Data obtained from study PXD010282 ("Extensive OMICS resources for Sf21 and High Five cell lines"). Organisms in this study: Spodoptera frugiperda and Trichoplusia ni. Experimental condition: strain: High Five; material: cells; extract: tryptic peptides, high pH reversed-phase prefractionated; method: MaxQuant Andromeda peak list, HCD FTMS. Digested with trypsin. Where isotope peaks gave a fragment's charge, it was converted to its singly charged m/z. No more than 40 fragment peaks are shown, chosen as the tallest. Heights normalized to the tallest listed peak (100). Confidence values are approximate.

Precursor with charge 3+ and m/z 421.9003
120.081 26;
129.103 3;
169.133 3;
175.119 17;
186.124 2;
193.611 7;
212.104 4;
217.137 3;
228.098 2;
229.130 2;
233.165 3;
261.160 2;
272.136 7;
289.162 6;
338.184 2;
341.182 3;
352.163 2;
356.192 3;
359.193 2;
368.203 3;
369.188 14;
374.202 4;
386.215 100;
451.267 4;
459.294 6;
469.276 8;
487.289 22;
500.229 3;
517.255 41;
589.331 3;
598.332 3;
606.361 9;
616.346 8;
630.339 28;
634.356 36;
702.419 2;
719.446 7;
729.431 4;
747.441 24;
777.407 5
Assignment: KGSTLFLMPNR 99%
Calculated mass: 1262.6805 Da
Precursor error: -1.2 ppm
Bond coverage: 8 of 10
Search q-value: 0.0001
From protein: Eukaryotic peptide chain release factor GTP-binding subunit ERF3A isoform X1 (LOC113491975, A0A7E5V9S5)
Taxon: Trichoplusia ni
Neutral mass: 1262.679 Da
Fragment matches:
120.081  immonium F
175.119  y1
186.124  b2
193.611  y3++
212.104  int. PN
233.165  int. LF-CO
261.160  int. LF
272.136  y2-NH3
289.162  y2
356.192  b4-H2O
359.193  int. GSTL
368.203  y3-H2O
369.188  y3-NH3
374.202  b4
386.215  y3
459.294  a5
469.276  b5-H2O
487.289  b5
500.229  y4-NH3
517.255  y4
606.361  a6
616.346  b6-H2O
630.339  y5
634.356  b6
719.446  a7
729.431  b7-H2O
747.441  b7
777.407  y6